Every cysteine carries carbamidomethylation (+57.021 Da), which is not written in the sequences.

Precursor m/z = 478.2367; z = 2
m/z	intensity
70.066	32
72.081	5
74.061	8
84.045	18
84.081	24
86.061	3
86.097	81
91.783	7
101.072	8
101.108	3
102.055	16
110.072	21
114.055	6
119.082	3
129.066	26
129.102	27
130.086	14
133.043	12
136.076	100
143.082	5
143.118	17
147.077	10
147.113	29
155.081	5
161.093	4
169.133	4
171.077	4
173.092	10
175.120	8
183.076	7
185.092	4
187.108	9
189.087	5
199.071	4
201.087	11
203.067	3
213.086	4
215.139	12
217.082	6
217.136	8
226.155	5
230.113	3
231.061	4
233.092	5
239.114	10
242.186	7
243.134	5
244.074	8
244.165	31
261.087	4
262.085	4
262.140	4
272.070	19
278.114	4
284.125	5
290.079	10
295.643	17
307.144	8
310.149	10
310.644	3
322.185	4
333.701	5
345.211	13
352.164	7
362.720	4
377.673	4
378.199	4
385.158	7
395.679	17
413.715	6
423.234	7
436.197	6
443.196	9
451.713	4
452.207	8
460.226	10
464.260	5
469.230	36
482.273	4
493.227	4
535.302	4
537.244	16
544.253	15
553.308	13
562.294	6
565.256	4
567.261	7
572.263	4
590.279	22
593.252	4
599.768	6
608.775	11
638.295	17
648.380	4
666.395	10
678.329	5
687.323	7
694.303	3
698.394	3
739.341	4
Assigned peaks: 147.113 y1 | 244.165 y2 | 345.211 y3 | 482.273 y4 | 553.308 y5 | 666.395 y6 | 333.701 y6^2 | 413.715 y7^2 | 290.079 b2 | 129.102 y1-H2O | 130.086 y1-NH3 | 226.155 y2-H2O | 464.260 y4-H2O | 535.302 y5-H2O | 648.380 y6-H2O | 272.070 b2-H2O | 385.158 b3-H2O | 593.252 b5-H2O | 694.303 b6-H2O | 102.055 a1 | 262.085 a2 | 469.230 precursor-H2O^2 | 310.149 AHT internal | 322.185 LAH internal | 423.234 LAHT internal | 70.066 P immonium | 74.061 T immonium | 84.045 E-H2O immonium | 84.081 K-NH3 immonium | 86.097 L/I immonium | 101.108 K immonium | 110.072 H immonium | 133.043 C(cam) immonium
Match: ECLAHTPK
Certainty: confident
Modified residues: only the fixed ones | Monoisotopic mass: 954.4593 Da | Intensity explained: 45% | Cleavages seen: 7 of 7 | Order taken from the database: none

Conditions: Source species: Mus musculus. Retinal proteomes of inherited retinal degeneration mouse models were compared with age- and sex-matched wild-type mice to find shared disease pathways and possible drug targets in retinitis pigmentosa. This set holds the rd10 cohort reared in darkness to postnatal day 28, then moved to cyclic light and sampled at postnatal day 38, with 6 rd10 and 6 wild-type retinas analysed by data-dependent acquisition. Recorded for this sample: material: retina; genotype: Pde6b rd10 homozygous; health: retinitis pigmentosa model; time: postnatal day 38; setting: dark rearing to postnatal day 28, then cyclic light rearing for 9 days; sex: male. Protease used: trypsin. For these measurements the instrument was Q Exactive and fragmentation was done by HCD.